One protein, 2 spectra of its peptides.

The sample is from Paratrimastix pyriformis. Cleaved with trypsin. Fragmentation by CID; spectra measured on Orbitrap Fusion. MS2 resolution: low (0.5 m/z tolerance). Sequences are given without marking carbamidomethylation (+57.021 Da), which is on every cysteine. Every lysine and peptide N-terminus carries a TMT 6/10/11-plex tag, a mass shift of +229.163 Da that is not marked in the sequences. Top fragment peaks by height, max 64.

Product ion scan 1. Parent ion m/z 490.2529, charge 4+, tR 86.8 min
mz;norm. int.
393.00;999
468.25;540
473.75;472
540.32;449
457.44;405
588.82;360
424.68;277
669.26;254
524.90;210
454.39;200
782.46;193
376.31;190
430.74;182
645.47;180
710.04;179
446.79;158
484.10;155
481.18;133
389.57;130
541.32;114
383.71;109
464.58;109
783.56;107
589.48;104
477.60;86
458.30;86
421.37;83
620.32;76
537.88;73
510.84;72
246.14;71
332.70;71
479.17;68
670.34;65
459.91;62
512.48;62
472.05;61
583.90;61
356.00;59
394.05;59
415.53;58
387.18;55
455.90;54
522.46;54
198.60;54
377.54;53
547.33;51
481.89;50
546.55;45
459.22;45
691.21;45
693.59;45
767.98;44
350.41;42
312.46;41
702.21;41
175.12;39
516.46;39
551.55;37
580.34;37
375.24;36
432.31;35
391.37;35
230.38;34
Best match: GHMENHLQIEFFAR
ID confidence: 99%
Annotation:
175.12  y1
246.14  y2
376.31  y3-NH3
393.00  y3 or b8^3+
430.74  b9^3+
446.79  y7-H2O^2+
455.90  y7^2+
468.25  b6^2+
473.75  b10^3+
524.90  b7^2+
540.32  y4
541.32  y4 isotope
588.82  b8^2+
645.47  b9^2+
669.26  y5
670.34  y5 isotope
710.04  b10^2+
767.98  y12^2+
782.46  y6

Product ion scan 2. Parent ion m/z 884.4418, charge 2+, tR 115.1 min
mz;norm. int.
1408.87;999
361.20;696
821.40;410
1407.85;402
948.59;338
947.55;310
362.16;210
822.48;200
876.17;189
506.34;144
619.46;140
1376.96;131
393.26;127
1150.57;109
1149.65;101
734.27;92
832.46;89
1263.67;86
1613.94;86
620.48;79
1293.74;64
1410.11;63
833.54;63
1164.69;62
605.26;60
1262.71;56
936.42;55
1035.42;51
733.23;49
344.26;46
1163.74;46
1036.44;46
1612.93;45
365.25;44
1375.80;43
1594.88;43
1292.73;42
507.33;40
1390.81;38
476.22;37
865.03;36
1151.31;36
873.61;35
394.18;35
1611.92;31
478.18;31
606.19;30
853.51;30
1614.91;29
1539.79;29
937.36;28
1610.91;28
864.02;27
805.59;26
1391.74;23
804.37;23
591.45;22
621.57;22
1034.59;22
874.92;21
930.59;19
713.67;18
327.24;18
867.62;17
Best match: YLINVDSEEDWR
ID confidence: 99%
Annotation:
344.26  y2-NH3
361.20  y2
362.16  y2 isotope
365.25  a1
393.26  b1
394.18  b1 isotope
476.22  y3
506.34  b2
507.33  b2 isotope
591.45  a3
605.26  y4
606.19  y4 isotope
619.46  b3
734.27  y5
804.37  y6-NH3
821.40  y6
822.48  y6 isotope
832.46  b5
876.17  prec-NH3^2+
930.59  b6-NH3
936.42  y7
937.36  y7 isotope
947.55  b6
1034.59  b7
1035.42  y8
1149.65  y9
1163.74  b8
1262.71  y10
1292.73  b9
1375.80  y11
1390.81  b10-NH3
1391.74  b10-NH3 isotope
1407.85  b10

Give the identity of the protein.
Aminoacyl-histidine dipeptidase (PAPYR_4967, A0ABQ8UIW2).

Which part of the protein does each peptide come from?
YLINVDSEEDWR (172-183), GHMENHLQIEFFAR (365-378).

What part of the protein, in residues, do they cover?
26 of 497 residues (5%).